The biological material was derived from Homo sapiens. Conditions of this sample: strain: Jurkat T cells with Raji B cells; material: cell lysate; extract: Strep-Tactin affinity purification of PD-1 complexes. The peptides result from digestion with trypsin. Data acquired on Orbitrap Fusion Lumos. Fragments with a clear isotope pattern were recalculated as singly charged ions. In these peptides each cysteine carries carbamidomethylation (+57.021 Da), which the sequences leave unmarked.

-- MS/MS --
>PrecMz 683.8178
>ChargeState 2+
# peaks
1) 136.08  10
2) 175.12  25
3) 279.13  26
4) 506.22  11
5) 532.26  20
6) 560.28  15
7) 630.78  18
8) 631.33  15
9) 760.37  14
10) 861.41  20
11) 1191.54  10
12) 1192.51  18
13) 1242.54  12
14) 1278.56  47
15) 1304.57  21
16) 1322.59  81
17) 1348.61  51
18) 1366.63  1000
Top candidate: GTPLDTEVPMER with a sodium ion in place of a proton (+21.982 Da) (unlocalised) (prob. 0.40)
Measured neutral mass: 1365.621 Da
Fragment matches: 1366.63: precursor, 175.12: y1, 861.41: y7, 532.26: y4, 1192.51: b11, 631.33: y5, 760.37: y6, 506.22: b5, 1191.54: y10-NH3